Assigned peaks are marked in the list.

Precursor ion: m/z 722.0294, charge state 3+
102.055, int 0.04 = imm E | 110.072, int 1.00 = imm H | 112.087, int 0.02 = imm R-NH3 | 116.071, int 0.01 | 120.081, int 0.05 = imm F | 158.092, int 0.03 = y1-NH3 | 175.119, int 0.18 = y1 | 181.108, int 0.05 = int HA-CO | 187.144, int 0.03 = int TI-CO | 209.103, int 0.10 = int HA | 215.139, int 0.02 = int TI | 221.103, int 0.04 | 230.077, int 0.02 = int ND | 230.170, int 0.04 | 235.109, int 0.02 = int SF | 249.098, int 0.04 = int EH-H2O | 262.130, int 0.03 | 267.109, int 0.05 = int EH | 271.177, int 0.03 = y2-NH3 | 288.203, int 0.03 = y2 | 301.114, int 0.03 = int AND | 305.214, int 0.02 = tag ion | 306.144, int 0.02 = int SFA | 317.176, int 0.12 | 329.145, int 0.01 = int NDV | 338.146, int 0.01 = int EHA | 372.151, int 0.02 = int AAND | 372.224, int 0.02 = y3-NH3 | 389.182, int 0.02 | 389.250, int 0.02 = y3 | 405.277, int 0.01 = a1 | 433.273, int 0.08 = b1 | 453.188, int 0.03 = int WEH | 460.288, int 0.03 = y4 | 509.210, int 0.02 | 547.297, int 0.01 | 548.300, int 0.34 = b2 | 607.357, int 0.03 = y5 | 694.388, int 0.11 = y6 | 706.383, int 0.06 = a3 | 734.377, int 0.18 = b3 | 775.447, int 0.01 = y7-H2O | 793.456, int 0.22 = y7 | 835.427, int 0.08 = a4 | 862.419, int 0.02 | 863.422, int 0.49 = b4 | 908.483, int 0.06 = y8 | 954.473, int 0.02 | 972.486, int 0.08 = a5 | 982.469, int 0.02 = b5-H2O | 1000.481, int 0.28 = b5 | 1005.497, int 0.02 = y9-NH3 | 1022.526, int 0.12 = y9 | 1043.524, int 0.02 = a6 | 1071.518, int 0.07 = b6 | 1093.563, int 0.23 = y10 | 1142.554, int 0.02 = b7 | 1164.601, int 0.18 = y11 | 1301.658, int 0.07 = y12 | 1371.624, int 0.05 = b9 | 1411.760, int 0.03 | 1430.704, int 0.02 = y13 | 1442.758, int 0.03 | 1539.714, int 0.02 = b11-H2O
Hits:
1) [TMTpro]-QDWEHAANDVSFATIR, confident, 99%
Chemical formula: C89[13C]7H143N25[15N]2O30; Error: -0.3 ppm; Matched intensity: 93%; Backbone bonds with an ion: 15 of 15; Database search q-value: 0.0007; Organism: Homo sapiens; Neutral mass: 2163.066 Da

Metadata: Organism of origin: Homo sapiens. Conditions of this sample: strain: HepaRG. Proteins were digested with trypsin.